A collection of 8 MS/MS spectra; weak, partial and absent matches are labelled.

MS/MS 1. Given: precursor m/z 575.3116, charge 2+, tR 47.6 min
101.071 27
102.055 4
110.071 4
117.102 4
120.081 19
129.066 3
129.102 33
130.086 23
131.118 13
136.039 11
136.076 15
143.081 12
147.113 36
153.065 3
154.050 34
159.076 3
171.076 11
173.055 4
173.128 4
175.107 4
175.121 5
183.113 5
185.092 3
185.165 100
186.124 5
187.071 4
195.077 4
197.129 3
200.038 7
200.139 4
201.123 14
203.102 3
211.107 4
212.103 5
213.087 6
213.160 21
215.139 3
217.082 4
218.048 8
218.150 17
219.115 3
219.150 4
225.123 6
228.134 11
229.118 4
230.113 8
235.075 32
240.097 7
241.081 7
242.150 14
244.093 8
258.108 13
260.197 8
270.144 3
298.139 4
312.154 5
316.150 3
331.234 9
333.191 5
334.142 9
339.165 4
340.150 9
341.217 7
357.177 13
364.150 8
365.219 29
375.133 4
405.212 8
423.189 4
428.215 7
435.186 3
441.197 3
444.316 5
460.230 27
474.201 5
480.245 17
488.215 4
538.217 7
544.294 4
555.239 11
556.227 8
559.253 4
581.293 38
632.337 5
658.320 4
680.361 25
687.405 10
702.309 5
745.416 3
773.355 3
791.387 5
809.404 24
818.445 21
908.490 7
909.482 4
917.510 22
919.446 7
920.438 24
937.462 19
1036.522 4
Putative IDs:
1. LQYLNLSGNK 55%
Fragment matches: 147.113 -> y1, 908.490 -> y8, 1036.522 -> y9, 242.150 -> b2, 405.212 -> b3, 632.337 -> b5, 745.416 -> b6, 129.102 -> y1-H2O, 130.086 -> y1-NH3, 225.123 -> b2-NH3, 101.071 -> Imm-Q, 136.076 -> Imm-Y

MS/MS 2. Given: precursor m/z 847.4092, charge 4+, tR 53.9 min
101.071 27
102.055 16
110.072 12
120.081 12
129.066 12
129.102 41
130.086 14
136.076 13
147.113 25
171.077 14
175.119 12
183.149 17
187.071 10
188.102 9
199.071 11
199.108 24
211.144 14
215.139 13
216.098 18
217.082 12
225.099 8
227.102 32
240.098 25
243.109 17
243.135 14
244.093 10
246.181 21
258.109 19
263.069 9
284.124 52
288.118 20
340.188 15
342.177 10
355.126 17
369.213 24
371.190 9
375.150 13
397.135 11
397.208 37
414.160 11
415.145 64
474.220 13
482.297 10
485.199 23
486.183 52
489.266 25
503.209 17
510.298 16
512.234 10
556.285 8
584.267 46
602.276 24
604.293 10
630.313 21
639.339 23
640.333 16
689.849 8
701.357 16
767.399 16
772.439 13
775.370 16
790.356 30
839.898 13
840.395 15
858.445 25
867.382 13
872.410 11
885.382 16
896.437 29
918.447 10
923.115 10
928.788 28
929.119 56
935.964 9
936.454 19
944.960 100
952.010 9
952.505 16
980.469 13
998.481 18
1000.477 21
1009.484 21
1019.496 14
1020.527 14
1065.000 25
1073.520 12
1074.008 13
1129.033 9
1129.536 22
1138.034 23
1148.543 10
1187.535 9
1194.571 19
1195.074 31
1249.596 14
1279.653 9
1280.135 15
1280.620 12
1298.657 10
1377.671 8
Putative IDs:
1. QSTDAVPEGLLEQEPLEGDKTETKGEDNEVK with an M+1 precursor 99%
PTMs: none; Intensity explained: 78%; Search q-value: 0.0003
Fragment matches: 147.113 -> y1, 246.181 -> y2, 489.266 -> y4, 604.293 -> y5, 790.356 -> y7, 918.447 -> y8, 1019.496 -> y9, 1148.543 -> y10, 1249.596 -> y11, 1377.671 -> y12, 775.370 -> y14(2+), 839.898 -> y15(2+), 896.437 -> y16(2+), 944.960 -> y17(2+), 630.313 -> y17(3+), 1009.484 -> y18(2+), 1073.520 -> y19(2+), 1138.034 -> y20(2+), 1194.571 -> y21(2+), 928.788 -> y25(3+), 216.098 -> b2, 503.209 -> b5, 602.276 -> b6, 885.382 -> b9, 998.481 -> b10, 129.102 -> y1-H2O, 130.086 -> y1-NH3, 935.964 -> y17-H2O(2+), 936.454 -> y17-NH3(2+), 1000.477 -> y18-H2O(2+), 1065.000 -> y19-NH3(2+), 1129.033 -> y20-H2O(2+), 1129.536 -> y20-NH3(2+), 199.071 -> b2-NH3, 414.160 -> b4-H2O, 415.145 -> b4-NH3, 485.199 -> b5-H2O, 486.183 -> b5-NH3, 584.267 -> b6-H2O, 867.382 -> b9-H2O, 980.469 -> b10-H2O, 101.071 -> a1, 188.102 -> a2, 183.149 -> PL-CO internal, 187.071 -> DA internal, 199.108 -> PE-CO internal, 211.144 -> PL internal, 215.139 -> LE-CO internal, 217.082 -> TD internal, 227.102 -> PE internal, 240.098 -> EQ-H2O internal, 243.135 -> LE internal, 244.093 -> NE internal, 258.109 -> EQ internal, 284.124 -> PEG internal, 288.118 -> TDA internal, 340.188 -> EPL internal, 371.190 -> LEQ internal, 375.150 -> STDA internal, 397.208 -> AVPE internal, 474.220 -> DKTE internal, 512.234 -> PLEGD internal, 639.339 -> PEGLLE internal, 640.333 -> PLEGDK internal, 102.055 -> Imm-E, 840.395 -> y15(2+)+i, 929.119 -> y25(3+)+i, 1195.074 -> y21(2+)+i

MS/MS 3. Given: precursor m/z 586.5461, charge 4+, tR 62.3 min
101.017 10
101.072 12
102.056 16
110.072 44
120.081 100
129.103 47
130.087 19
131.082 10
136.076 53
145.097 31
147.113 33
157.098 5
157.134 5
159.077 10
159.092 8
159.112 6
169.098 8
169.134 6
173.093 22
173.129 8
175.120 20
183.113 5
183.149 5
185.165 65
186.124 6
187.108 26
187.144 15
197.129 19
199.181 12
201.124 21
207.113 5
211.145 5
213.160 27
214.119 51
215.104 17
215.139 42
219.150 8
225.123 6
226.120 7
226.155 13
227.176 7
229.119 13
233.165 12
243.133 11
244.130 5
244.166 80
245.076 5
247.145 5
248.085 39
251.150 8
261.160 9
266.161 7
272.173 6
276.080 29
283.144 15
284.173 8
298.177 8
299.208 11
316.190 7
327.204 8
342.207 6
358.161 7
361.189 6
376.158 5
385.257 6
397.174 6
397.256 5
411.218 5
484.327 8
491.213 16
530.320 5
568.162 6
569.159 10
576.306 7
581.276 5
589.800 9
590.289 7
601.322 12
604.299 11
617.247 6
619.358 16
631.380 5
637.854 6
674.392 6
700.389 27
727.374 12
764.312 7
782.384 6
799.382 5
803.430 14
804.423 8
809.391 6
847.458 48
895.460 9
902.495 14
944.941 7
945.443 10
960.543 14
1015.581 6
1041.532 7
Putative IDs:
1. VIELN[+0.9840]GVEFYHNTVSQDLHK 90%
PTMs: deamidation on N5; Intensity explained: 37%
Fragment matches: 147.113 -> y1, 284.173 -> y2, 397.256 -> y3, 214.119 -> y5(3+), 727.374 -> y6, 243.133 -> y6(3+), 1041.532 -> y9, 589.800 -> y10(2+), 809.391 -> y13(2+), 944.941 -> y16(2+), 213.160 -> b2, 342.207 -> b3, 129.103 -> y1-H2O, 130.087 -> y1-NH3, 266.161 -> y2-H2O, 185.165 -> a2, 358.161 -> ELN[+0.9840] internal, 101.072 -> Imm-Q, 102.056 -> Imm-E, 110.072 -> Imm-H, 120.081 -> Imm-F, 136.076 -> Imm-Y, 945.443 -> y16(2+)+i

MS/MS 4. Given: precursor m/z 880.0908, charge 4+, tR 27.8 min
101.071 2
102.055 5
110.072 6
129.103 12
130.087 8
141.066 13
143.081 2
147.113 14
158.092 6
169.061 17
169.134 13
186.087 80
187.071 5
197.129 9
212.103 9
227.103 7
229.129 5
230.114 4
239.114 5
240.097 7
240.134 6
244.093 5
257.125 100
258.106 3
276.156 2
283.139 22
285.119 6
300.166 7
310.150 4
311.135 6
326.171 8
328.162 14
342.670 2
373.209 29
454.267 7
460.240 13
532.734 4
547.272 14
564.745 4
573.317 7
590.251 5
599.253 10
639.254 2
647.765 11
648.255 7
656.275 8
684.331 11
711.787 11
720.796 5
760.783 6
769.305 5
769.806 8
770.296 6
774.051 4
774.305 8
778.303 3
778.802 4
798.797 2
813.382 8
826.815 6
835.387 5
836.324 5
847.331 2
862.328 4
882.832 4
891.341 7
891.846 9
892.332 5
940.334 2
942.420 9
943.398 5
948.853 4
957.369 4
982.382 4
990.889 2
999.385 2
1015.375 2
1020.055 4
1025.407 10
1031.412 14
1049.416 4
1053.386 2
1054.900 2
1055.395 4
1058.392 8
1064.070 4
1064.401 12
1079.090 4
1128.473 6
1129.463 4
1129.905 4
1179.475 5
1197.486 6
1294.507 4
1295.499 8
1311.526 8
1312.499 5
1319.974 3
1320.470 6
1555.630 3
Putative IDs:
1. ANAAPVEKHEDNDDDQDDENS[+79.9663]GEEEHSSPEK 98%
PTMs: phosphorylation on S21; Intensity explained: 65%; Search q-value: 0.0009
Fragment matches: 147.113 -> y1, 276.156 -> y2, 373.209 -> y3, 460.240 -> y4, 547.272 -> y5, 684.331 -> y6, 342.670 -> y6(2+), 813.382 -> y7, 942.420 -> y8, 1128.473 -> y10, 564.745 -> y10(2+), 948.853 -> y16(2+), 1064.070 -> y27(3+), 862.328 -> y30(4+), 186.087 -> b2, 257.125 -> b3, 328.162 -> b4, 129.103 -> y1-H2O, 130.087 -> y1-NH3, 599.253 -> y11-H3PO4(2+), 656.275 -> y12-H3PO4(2+), 720.796 -> y13-H3PO4(2+), 760.783 -> y13-H2O(2+), 1555.630 -> y14-H3PO4, 778.303 -> y14-H3PO4(2+), 940.334 -> y16-NH3(2+), 957.369 -> y17-H3PO4(2+), 1319.974 -> y23-H3PO4(2+), 169.061 -> b2-NH3, 239.114 -> b3-H2O, 240.097 -> b3-NH3, 310.150 -> b4-H2O, 311.135 -> b4-NH3, 158.092 -> a2, 229.129 -> a3, 300.166 -> a4, 143.081 -> AA internal, 169.134 -> PV-CO internal, 187.071 -> GE internal, 197.129 -> PV internal, 227.103 -> PE internal, 240.134 -> AAP internal, 244.093 -> DQ internal, 326.171 -> PVE internal, 454.267 -> PVEK internal, 101.071 -> Imm-Q, 102.055 -> Imm-E, 110.072 -> Imm-H, 778.802 -> y14-H3PO4(2+)+i, 1064.401 -> y27(3+)+i, 1320.470 -> y23-H3PO4(2+)+i

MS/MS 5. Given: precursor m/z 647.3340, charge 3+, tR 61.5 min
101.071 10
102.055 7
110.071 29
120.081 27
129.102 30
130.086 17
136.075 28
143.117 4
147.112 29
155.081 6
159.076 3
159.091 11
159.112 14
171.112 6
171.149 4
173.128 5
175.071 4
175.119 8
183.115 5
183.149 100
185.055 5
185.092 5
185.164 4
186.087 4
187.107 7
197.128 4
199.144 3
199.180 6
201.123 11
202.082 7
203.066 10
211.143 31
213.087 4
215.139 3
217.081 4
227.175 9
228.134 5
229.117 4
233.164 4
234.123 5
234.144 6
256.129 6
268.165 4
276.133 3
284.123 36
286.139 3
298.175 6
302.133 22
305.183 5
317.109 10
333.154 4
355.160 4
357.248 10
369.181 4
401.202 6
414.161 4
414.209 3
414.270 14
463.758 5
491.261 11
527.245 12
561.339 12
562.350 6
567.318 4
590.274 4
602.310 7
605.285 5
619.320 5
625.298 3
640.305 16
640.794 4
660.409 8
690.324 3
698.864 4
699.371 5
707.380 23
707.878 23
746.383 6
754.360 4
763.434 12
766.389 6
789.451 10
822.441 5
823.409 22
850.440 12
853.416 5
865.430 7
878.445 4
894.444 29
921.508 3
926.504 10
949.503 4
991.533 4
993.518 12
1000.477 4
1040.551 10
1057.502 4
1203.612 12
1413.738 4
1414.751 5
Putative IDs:
1. PISNDPLYNHEVFGPLK 99%
PTMs: none; Intensity explained: 56%; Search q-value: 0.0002; Cleavage: one end was not made by the enzyme
Fragment matches: 147.112 -> y1, 357.248 -> y3, 414.270 -> y4, 561.339 -> y5, 660.409 -> y6, 789.451 -> y7, 926.504 -> y8, 463.758 -> y8(2+), 1040.551 -> y9, 1203.612 -> y10, 602.310 -> y10(2+), 1413.738 -> y12, 707.380 -> y12(2+), 865.430 -> y15(2+), 211.143 -> b2, 298.175 -> b3, 527.245 -> b5, 640.794 -> b11(2+), 690.324 -> b12(2+), 129.102 -> y1-H2O, 130.086 -> y1-NH3, 698.864 -> y12-NH3(2+), 183.149 -> a2, 155.081 -> GP internal, 173.128 -> IS-CO internal, 185.092 -> DP-CO internal, 201.123 -> IS internal, 202.082 -> SN internal, 213.087 -> DP internal, 229.117 -> EV internal, 268.165 -> GPL internal, 317.109 -> SND internal, 414.161 -> SNDP internal, 102.055 -> Imm-E, 110.071 -> Imm-H, 120.081 -> Imm-F, 136.075 -> Imm-Y, 699.371 -> y12-NH3(2+)+i, 707.878 -> y12(2+)+i, 1414.751 -> y12+i

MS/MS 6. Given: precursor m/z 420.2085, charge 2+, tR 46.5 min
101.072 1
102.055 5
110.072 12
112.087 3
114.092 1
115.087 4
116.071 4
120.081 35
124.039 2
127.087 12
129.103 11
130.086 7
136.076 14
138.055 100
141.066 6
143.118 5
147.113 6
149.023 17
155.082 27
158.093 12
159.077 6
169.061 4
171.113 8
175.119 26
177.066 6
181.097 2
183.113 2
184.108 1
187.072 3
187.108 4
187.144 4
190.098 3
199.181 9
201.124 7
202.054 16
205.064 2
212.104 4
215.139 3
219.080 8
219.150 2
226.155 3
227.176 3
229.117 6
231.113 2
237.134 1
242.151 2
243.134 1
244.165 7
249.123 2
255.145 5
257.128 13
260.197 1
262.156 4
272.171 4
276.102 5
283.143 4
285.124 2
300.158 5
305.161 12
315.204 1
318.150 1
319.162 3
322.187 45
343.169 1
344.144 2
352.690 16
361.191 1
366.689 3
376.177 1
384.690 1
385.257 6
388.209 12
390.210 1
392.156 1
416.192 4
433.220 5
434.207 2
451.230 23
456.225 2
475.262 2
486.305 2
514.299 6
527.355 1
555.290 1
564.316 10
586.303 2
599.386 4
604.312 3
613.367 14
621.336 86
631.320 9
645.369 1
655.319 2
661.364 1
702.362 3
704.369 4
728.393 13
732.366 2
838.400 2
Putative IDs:
1. AM[+15.9949]GLEFR 99%
PTMs: oxidation on M2; Intensity explained: 45%; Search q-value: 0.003; Cleavage: one end was not made by the enzyme
Fragment matches: 175.119 -> y1, 322.187 -> y2, 451.230 -> y3, 564.316 -> y4, 621.336 -> y5, 384.690 -> y6(2+), 219.080 -> b2, 276.102 -> b3, 158.093 -> y1-NH3, 305.161 -> y2-NH3, 433.220 -> y3-H2O, 434.207 -> y3-NH3, 604.312 -> y5-NH3, 704.369 -> y6-CH4SO, 352.690 -> y6-CH4SO(2+), 376.177 -> y6-NH3(2+), 155.082 -> b2-CH4SO, 212.104 -> b3-CH4SO, 388.209 -> parent-CH4SO(2+), 300.158 -> GLE internal, 318.150 -> M[+15.9949]GL internal, 102.055 -> Imm-E, 112.087 -> Imm-R-NH3, 120.081 -> Imm-F

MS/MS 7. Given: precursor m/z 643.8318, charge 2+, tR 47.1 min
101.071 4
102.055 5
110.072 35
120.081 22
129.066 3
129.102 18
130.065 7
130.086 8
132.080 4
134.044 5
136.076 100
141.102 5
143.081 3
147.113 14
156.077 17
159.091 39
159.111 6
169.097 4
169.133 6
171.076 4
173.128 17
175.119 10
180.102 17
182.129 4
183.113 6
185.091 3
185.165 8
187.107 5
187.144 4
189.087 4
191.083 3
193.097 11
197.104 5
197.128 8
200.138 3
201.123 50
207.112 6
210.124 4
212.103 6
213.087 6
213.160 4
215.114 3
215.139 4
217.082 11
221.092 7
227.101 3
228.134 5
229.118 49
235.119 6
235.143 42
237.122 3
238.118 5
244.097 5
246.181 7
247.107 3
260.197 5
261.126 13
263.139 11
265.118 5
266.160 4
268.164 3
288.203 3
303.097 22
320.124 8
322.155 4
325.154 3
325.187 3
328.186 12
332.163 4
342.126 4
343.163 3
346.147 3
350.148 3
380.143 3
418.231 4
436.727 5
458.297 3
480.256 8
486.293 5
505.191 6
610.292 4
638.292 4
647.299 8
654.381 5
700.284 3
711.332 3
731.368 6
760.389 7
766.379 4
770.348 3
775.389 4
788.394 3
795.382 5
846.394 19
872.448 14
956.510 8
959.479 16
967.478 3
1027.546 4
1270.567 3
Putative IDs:
1. DLVLN[+0.9840]NENNIK 95%
PTMs: deamidation on N5; Intensity explained: 22%; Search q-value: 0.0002
Fragment matches: 147.113 -> y1, 260.197 -> y2, 731.368 -> y6, 846.394 -> y7, 959.479 -> y8, 229.118 -> b2, 328.186 -> b3, 129.102 -> y1-H2O, 130.086 -> y1-NH3, 201.123 -> a2, 102.055 -> Imm-E

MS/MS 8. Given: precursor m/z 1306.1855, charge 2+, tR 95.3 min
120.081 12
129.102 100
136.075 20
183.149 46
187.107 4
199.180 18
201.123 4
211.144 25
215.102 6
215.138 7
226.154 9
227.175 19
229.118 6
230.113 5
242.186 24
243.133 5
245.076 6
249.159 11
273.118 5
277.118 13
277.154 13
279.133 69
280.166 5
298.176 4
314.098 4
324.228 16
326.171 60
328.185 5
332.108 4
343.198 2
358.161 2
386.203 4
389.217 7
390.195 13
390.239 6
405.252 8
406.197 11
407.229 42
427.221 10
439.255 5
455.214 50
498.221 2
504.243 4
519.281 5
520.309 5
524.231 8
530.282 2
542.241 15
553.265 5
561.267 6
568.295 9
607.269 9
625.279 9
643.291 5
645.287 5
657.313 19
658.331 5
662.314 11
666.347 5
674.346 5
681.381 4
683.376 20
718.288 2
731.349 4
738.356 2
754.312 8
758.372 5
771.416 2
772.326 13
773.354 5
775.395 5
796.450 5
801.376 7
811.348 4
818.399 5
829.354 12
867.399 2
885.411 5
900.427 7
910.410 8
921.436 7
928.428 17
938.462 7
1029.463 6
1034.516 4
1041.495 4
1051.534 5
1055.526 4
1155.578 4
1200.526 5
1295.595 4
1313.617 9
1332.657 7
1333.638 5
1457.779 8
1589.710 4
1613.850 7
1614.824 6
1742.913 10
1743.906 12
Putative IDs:
1. ILPIDESTEGVTGNLFEIYLKPY 99%
PTMs: none; Intensity explained: 44%; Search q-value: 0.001; Cleavage: one end was not made by the enzyme
Fragment matches: 279.133 -> y2, 407.229 -> y3, 520.309 -> y4, 683.376 -> y5, 796.450 -> y6, 1457.779 -> y12, 1613.850 -> y14, 1742.913 -> y15, 227.175 -> b2, 324.228 -> b3, 681.381 -> b6, 1055.526 -> b10, 389.217 -> y3-H2O, 666.347 -> y5-NH3, 199.180 -> a2, 273.118 -> TGN internal, 314.098 -> DES-H2O internal, 326.171 -> PID internal, 332.108 -> DES internal, 358.161 -> IDE internal, 386.203 -> TGNL internal, 390.239 -> IYL internal, 405.252 -> YLK internal, 406.197 -> EIY internal, 439.255 -> LPID internal, 455.214 -> PIDE internal, 504.243 -> NLFE internal, 519.281 -> EIYL internal, 542.241 -> PIDES internal, 553.265 -> FEIY internal, 643.291 -> PIDEST internal, 120.081 -> Imm-F, 136.075 -> Imm-Y, 1743.906 -> y15+i

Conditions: The material is from Drosophila melanogaster. The protease here was trypsin. Mass spectrometer Q Exactive, fragmentation HCD.